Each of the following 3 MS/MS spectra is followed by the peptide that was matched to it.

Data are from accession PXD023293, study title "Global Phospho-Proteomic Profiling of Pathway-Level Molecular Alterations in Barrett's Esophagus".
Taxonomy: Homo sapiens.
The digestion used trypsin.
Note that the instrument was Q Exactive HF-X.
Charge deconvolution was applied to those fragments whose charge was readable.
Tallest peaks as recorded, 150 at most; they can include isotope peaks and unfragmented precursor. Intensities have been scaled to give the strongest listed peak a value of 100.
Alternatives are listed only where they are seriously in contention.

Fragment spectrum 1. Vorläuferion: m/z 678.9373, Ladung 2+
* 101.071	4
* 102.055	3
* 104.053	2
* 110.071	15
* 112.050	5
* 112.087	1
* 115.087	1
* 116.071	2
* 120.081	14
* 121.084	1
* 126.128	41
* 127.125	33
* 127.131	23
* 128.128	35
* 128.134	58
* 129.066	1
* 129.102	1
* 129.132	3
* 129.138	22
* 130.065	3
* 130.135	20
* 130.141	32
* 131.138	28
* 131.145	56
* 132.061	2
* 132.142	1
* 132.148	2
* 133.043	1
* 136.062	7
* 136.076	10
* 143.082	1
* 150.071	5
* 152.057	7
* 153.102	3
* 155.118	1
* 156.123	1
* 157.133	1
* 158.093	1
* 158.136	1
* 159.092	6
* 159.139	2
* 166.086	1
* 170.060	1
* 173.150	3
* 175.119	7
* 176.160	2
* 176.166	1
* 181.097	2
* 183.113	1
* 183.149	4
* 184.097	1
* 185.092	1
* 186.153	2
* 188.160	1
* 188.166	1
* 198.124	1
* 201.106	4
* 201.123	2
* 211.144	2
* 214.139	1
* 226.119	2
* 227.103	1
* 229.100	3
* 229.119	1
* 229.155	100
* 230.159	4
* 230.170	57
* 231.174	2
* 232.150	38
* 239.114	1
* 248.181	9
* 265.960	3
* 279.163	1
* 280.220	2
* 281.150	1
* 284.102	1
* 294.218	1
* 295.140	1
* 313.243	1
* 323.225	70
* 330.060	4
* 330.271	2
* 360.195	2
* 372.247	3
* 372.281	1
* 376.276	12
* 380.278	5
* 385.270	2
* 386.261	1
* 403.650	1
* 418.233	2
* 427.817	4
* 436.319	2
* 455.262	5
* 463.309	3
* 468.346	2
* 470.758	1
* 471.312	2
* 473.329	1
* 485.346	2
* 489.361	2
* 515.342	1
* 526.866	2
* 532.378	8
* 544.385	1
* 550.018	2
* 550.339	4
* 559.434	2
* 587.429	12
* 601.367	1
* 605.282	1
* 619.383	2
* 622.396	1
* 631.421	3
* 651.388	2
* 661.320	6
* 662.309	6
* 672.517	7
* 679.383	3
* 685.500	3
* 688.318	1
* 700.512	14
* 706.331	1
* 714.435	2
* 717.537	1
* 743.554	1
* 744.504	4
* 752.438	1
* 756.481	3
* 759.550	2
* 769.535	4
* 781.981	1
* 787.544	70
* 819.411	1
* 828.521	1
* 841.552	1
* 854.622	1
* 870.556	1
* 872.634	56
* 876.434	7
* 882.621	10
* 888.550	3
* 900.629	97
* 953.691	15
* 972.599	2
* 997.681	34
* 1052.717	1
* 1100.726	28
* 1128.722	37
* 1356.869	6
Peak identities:
ion	m/z
imm(M)	104.053
reporter	126.128
reporter	127.125
reporter	127.131
reporter	128.128
reporter	128.134
reporter	129.132
reporter	129.138
reporter	130.135
reporter	130.141
reporter	131.138
reporter	131.145
reporter 13C	132.142
reporter 13C	132.148
LS-H2O internal	183.113
PM-CO internal	201.106
LS internal	201.123
y2-H2O	211.144
PM internal	229.100
y2	229.155
y2 13C	230.159
whole tag	230.170
whole tag 13C	231.174
y3	360.195
a1	559.434
b1	587.429
a2	672.517
b2	700.512
y7-H2O	752.438
a3	759.550
b3-H2O	769.535
b3	787.544
a4	872.634
b4-H2O	882.621
b4	900.629
b5	997.681
a6	1100.726
b6	1128.722
precursor	1356.869
Top candidate: [TMT6plex]-K[TMT6plex]LSLPMPI, probability 95%

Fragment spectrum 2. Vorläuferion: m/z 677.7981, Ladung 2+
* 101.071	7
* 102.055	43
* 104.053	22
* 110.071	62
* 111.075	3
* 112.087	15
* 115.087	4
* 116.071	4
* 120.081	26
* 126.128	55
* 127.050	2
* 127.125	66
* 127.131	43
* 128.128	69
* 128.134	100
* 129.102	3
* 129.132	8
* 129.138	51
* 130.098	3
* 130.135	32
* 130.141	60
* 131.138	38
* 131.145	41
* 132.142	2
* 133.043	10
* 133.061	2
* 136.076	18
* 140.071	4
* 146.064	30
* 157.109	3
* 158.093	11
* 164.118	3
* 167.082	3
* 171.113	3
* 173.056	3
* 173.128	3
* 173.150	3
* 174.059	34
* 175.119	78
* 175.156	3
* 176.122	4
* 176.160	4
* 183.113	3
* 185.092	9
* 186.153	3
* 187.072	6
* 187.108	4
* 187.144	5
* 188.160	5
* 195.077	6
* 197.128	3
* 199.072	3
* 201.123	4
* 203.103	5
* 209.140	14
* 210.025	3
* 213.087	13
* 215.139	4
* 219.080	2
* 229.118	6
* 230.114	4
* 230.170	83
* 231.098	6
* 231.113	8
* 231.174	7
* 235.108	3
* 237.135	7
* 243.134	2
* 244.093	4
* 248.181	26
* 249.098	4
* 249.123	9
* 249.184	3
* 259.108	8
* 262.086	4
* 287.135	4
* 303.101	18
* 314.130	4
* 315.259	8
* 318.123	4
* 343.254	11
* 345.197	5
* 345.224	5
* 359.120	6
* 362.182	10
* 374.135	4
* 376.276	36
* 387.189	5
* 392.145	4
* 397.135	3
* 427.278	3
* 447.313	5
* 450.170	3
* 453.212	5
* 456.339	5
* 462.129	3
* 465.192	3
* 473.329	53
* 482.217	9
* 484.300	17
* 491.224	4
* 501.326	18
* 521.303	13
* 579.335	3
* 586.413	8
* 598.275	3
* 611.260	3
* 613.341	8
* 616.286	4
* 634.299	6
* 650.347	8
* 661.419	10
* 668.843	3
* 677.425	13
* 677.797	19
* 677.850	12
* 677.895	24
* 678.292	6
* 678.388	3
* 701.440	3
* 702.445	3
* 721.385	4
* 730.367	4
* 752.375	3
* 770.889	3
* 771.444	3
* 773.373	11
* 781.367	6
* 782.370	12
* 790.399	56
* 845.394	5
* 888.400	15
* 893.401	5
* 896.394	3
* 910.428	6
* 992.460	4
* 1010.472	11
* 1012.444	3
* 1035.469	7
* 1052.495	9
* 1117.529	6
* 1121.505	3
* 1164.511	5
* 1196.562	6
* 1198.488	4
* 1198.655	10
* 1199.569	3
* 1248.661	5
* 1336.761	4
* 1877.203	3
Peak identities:
ion	m/z
imm(E)	102.055
imm(M)	104.053
imm(R-NH3)	112.087
imm(F)	120.081
reporter	126.128
reporter	127.125
reporter	127.131
reporter	128.128
reporter	128.134
reporter	129.132
reporter	129.138
reporter	130.135
reporter	130.141
reporter	131.138
reporter	131.145
reporter 13C	132.142
imm(C(cam))	133.043
a1	146.064
y1-H2O	157.109
y1-NH3	158.093
b1	174.059
y1	175.119
y1 13C	176.122
b2	303.101
EFD-H2O internal	374.135
y6-NH3^2	387.189
EFD internal	392.145
y3-NH3	427.278
b3	450.170
y7^2	453.212
DC[Carbamidomethyl]EG internal	462.129
y4-NH3	484.300
y4	501.326
y5-NH3	613.341
precursor^2	677.797
precursor^2 13C	678.292
y6-NH3	773.373
y6	790.399
y7-NH3	888.400
y8-NH3	1035.469
y8	1052.495
y9-NH3	1164.511
Top candidate: [Acetyl]-MEFDC[Carbamidomethyl]EGLRR, probability 99%

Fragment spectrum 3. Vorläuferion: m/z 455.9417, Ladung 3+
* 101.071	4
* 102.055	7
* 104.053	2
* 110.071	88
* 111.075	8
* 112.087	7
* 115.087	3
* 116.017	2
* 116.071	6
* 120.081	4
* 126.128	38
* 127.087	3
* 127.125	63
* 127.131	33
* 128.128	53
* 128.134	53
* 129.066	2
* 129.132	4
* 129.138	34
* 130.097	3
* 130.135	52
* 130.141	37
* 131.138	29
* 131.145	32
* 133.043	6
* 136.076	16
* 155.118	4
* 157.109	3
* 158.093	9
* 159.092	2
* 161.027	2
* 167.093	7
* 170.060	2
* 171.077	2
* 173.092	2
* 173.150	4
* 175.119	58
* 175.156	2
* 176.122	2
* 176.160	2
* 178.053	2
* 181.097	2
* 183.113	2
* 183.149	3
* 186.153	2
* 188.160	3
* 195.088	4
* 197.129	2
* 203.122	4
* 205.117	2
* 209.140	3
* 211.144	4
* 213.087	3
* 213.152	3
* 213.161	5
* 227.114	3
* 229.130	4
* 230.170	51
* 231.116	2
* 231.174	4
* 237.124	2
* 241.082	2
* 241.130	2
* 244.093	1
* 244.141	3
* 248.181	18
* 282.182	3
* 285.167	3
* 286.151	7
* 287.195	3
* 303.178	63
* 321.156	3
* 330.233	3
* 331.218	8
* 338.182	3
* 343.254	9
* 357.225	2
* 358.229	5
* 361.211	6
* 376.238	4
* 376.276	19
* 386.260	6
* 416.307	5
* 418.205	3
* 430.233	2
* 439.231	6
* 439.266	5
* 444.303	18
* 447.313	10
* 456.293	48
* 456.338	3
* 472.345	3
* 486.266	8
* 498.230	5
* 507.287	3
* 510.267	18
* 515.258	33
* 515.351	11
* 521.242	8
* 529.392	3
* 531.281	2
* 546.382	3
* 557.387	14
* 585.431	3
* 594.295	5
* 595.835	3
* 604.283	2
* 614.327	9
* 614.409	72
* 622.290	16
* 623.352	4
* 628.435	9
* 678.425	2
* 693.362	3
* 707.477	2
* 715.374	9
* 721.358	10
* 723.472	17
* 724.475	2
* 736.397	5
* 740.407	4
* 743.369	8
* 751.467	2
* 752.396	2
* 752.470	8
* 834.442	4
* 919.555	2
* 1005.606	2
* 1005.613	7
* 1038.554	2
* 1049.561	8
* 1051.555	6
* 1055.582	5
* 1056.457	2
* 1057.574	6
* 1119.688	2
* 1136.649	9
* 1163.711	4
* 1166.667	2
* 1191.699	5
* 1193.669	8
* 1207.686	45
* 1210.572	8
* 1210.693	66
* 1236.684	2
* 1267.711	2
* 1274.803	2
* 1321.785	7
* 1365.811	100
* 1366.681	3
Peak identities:
ion	m/z
imm(M)	104.053
imm(R-NH3)	112.087
reporter	126.128
reporter	127.125
reporter	127.131
reporter	128.128
reporter	128.134
reporter	129.132
reporter	129.138
reporter	130.135
reporter	130.141
reporter	131.138
reporter	131.145
imm(C(cam))	133.043
y1-H2O	157.109
y1-NH3	158.093
y1	175.119
y1 13C	176.122
whole tag	230.170
whole tag 13C	231.174
b1	361.211
y2-NH3	515.351
b2	521.242
a3	594.295
b3-H2O	604.283
b3	622.290
y3-NH3	628.435
a4	693.362
b4	721.358
b5	834.442
y6	1005.613
a6	1163.711
b6	1191.699
precursor	1365.811
Top candidate: [TMT6plex]-MC[Carbamidomethyl]TVIK[TMT6plex]R, probability 90%